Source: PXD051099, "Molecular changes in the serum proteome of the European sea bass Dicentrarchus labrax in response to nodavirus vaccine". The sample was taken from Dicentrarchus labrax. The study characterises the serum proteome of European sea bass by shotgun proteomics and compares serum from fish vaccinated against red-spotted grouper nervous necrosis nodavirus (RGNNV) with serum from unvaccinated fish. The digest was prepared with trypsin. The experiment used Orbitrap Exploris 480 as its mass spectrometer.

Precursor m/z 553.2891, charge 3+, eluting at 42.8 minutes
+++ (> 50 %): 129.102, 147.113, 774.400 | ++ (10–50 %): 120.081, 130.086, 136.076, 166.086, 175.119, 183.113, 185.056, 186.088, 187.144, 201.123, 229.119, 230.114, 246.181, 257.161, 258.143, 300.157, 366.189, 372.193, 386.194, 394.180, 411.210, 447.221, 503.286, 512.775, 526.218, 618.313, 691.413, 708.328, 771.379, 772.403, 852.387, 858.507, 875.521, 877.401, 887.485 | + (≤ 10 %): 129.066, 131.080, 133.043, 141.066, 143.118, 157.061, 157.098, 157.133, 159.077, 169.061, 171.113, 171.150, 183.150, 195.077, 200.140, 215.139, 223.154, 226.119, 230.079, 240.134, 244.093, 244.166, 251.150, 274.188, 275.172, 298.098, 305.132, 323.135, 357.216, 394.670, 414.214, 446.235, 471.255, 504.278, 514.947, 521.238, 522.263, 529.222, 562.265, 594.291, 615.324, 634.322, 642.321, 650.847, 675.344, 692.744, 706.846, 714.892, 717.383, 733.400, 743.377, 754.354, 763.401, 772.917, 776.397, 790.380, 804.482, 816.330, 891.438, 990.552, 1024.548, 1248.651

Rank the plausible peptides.
NN[Deamidated]KYIHIGVDGAEVK [0.85] or N[Deamidated]NKYIHIGVDGAEVK [0.15]
These differ only in where the modification sits.

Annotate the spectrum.
147.113,y1
246.181,y2
503.286,y5
618.313,y6
717.383,y7
774.400,y8
887.485,y9
1024.548,y10
512.775,y10++
650.847,y12++
714.892,y13++
772.403,y14++
230.079,b2
521.238,b4
634.322,b5
771.379,b6
386.194,b6++
642.321,b12++
706.846,b13++
129.102,y1-H2O
130.086,y1-NH3
357.216,y3-H2O
763.401,y14-H2O++
754.354,b6-NH3
244.093,internal-DGA
300.157,internal-AEV
414.214,internal-YIH
136.076,Imm-Y

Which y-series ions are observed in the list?
y1, y2, y5, y6, y7, y8, y9, y10, y12, y13 and y14.

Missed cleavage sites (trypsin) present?
1 in total, after K3.